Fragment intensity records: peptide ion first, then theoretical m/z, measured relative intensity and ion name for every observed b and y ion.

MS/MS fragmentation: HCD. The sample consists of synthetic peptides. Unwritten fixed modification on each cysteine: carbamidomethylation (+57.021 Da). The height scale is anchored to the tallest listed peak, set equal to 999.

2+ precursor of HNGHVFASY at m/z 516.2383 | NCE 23
[182.081] 316 [y1]
[252.109] 59 [b2]
[269.113] 496 [y2]
[273.133] 100 [b5^2]
[340.150] 153 [y3]
[346.667] 432 [b6^2]
[382.185] 999 [b7^2]
[425.701] 814 [b8^2]
[446.189] 144 [b4]
[487.219] 139 [y4]
[545.258] 385 [b5]
[586.287] 32 [y5]
[692.326] 321 [b6]
[763.363] 442 [b7]
[780.367] 27 [y7]
[850.395] 160 [b8]
[894.410] 81 [y8]

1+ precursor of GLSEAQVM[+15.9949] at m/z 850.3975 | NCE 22
[166.053] 34 [y1]
[258.145] 11 [b3]
[265.122] 170 [y2]
[387.187] 36 [b4]
[393.180] 332 [y3]
[458.225] 150 [b5]
[464.217] 265 [y4]
[586.283] 575 [b6]
[593.260] 80 [y5]
[680.292] 172 [y6]
[685.352] 999 [b7]

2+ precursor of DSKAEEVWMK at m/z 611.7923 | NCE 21
[147.113] 176 [y1]
[278.153] 61 [y2]
[402.198] 50 [b4]
[464.233] 111 [y3]
[510.763] 270 [y8^2]
[554.279] 999 [y9^2]
[692.344] 54 [y5]
[759.352] 47 [b7]
[821.386] 139 [y6]
[892.423] 445 [y7]
[1076.472] 55 [b9]

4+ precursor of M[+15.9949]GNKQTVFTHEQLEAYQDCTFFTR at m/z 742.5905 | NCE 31
[175.119] 132 [y1]
[205.064] 24 [b2]
[276.167] 173 [y2]
[319.107] 43 [b3]
[338.658] 19 [b6^2]
[388.192] 37 [b7^2]
[416.195] 35 [y6^2]
[423.235] 376 [y3]
[447.202] 22 [b4]
[473.222] 35 [b12^3]
[473.708] 19 [y7^2]
[537.737] 34 [y8^2]
[553.931] 42 [b14^3]
[570.303] 486 [y4]
[575.261] 33 [b5]
[580.779] 25 [b10^2]
[645.301] 96 [b11^2]
[671.351] 458 [y5]
[676.308] 32 [b6]
[709.330] 430 [b12^2]
[712.993] 22 [b18^3]
[765.872] 356 [b13^2]
[775.377] 67 [b7]
[830.393] 703 [b14^2]
[831.382] 764 [y6]
[865.912] 999 [b15^2]
[922.445] 44 [b8]
[946.409] 725 [y7]
[1011.473] 49 [b17^2]
[1023.493] 42 [b9]
[1068.986] 58 [b18^2]
[1074.467] 205 [y8]
[1237.531] 27 [y9]

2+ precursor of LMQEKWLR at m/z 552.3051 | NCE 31
[175.119] 173 [y1]
[245.132] 112 [b2]
[288.203] 105 [y2]
[301.692] 10 [y4^2]
[366.214] 8 [y5^2]
[373.190] 78 [b3]
[430.243] 183 [y6^2]
[474.282] 296 [y3]
[495.763] 669 [y7^2]
[502.233] 38 [b4]
[602.377] 324 [y4]
[630.328] 6 [b5]
[731.420] 518 [y5]
[816.407] 36 [b6]
[859.478] 999 [y6]
[929.491] 23 [b7]
[990.519] 185 [y7]

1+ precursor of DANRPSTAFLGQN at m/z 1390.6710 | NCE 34
[187.071] 29 [b2]
[261.119] 28 [y2]
[301.114] 87 [b3]
[318.141] 55 [y3]
[431.225] 53 [y4]
[457.215] 753 [b4]
[578.293] 102 [y5]
[641.300] 38 [b6]
[649.330] 29 [y6]
[742.348] 72 [b7]
[813.385] 63 [b8]
[934.463] 222 [y9]
[960.453] 60 [b9]
[1073.537] 150 [b10]
[1090.564] 66 [y10]
[1130.559] 84 [b11]
[1204.607] 44 [y11]
[1258.617] 592 [b12]
[1275.644] 999 [y12]

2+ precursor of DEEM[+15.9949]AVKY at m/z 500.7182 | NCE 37
[182.081] 334 [y1]
[245.077] 503 [b2]
[310.176] 999 [y2]
[314.162] 8 [y5^2]
[374.119] 231 [b3]
[409.245] 142 [y3]
[480.282] 162 [y4]
[521.155] 148 [b4]
[592.192] 67 [b5]
[691.260] 4 [b6]
[756.360] 85 [y6]

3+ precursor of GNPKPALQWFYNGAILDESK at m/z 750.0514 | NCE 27
[147.113] 65 [y1]
[172.072] 268 [b2]
[234.145] 120 [y2]
[339.700] 72 [b7^2]
[363.187] 104 [y3]
[478.214] 314 [y4]
[496.769] 185 [b9^2]
[555.277] 73 [y10^2]
[570.303] 170 [b10^2]
[591.298] 536 [y5]
[651.835] 76 [b11^2]
[678.393] 152 [b7]
[704.383] 340 [y6]
[721.851] 99 [y12^2]
[737.367] 87 [b13^2]
[775.420] 163 [y7]
[806.452] 806 [b8]
[832.441] 562 [y8]
[946.484] 641 [y9]
[992.531] 351 [b9]
[1039.041] 98 [y18^2]
[1109.547] 999 [y10]
[1139.600] 203 [b10]
[1256.616] 326 [y11]
[1442.695] 128 [y12]

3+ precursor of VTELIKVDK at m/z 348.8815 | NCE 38
[147.113] 483 [y1]
[201.123] 54 [b2]
[245.155] 6 [y4^2]
[262.140] 999 [y2]
[301.697] 22 [y5^2]
[330.166] 16 [b3]
[358.239] 25 [y6^2]
[361.208] 855 [y3]
[422.761] 5 [y7^2]
[443.250] 3 [b4]
[473.284] 10 [y8^2]
[489.303] 495 [y4]
[602.387] 203 [y5]
[684.429] 6 [b6]
[715.471] 103 [y6]
[844.514] 13 [y7]

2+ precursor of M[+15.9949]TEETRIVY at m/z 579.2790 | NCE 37
[182.081] 467 [y1]
[249.090] 328 [b2]
[281.150] 117 [y2]
[378.133] 62 [b3]
[382.666] 183 [b6^2]
[550.335] 118 [y4]
[651.382] 776 [y5]
[764.324] 210 [b6]
[780.425] 786 [y6]
[877.408] 72 [b7]
[909.468] 999 [y7]
[976.477] 103 [b8]
[1010.515] 416 [y8]

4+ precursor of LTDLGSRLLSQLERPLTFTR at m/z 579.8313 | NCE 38
[175.119] 143 [y1]
[215.139] 124 [b2]
[276.167] 7 [y2]
[330.166] 59 [b3]
[367.713] 26 [y6^2]
[423.235] 15 [y3]
[445.764] 70 [y7^2]
[510.285] 22 [y8^2]
[524.283] 25 [y4]
[566.827] 25 [y9^2]
[577.341] 5 [y14^3]
[606.351] 36 [y15^3]
[625.358] 347 [y16^3]
[630.857] 20 [y10^2]
[637.367] 13 [y5]
[649.377] 12 [b12^2]
[663.053] 876 [y17^3]
[674.373] 125 [y11^2]
[701.395] 999 [y18^3]
[714.735] 10 [b19^3]
[730.915] 73 [y12^2]
[734.420] 193 [y6]
[735.078] 890 [y19^3]
[743.405] 15 [b7]
[787.457] 78 [y13^2]
[840.476] 23 [b15^2]
[856.489] 27 [b8]

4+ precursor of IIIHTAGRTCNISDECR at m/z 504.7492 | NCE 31
[175.119] 204 [y1]
[227.175] 275 [b2]
[335.150] 260 [y2]
[413.221] 106 [b11^3]
[464.192] 367 [y3]
[559.579] 856 [y14^3]
[561.282] 70 [b15^3]
[562.306] 118 [b10^2]
[579.219] 539 [y4]
[597.274] 255 [y15^3]
[619.327] 999 [b11^2]
[634.969] 383 [y16^3]
[666.251] 852 [y5]
[675.869] 92 [b12^2]
[684.293] 174 [y11^2]
[719.812] 209 [y12^2]
[770.336] 841 [y13^2]
[838.865] 273 [y14^2]

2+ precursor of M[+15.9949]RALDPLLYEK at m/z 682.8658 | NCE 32
[147.113] 805 [y1]
[276.155] 845 [y2]
[350.676] 157 [b6^2]
[439.219] 557 [y3]
[463.760] 111 [b8^2]
[531.297] 96 [y9^2]
[603.292] 999 [b5]
[700.345] 160 [b6]
[762.440] 320 [y6]
[813.429] 545 [b7]
[926.513] 539 [b8]
[1089.576] 121 [b9]
[1218.619] 210 [b10]

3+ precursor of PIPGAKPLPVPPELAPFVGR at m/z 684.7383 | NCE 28
[175.119] 25 [y1]
[211.144] 190 [b2]
[288.169] 13 [y5^2]
[331.205] 17 [b7^2]
[331.209] 17 [y3]
[436.274] 13 [b9^2]
[485.808] 11 [b10^2]
[493.277] 32 [y9^2]
[534.334] 16 [b11^2]
[541.803] 999 [y10^2]
[564.350] 39 [b6]
[575.330] 70 [y5]
[646.367] 27 [y6]
[661.403] 20 [b7]
[759.451] 22 [y7]
[808.980] 13 [y15^2]
[888.494] 33 [y8]
[921.535] 512 [y18^2]
[970.608] 204 [b10]
[985.547] 140 [y9]
[1082.599] 84 [y10]
[1278.720] 16 [y12]
[1488.857] 20 [y14]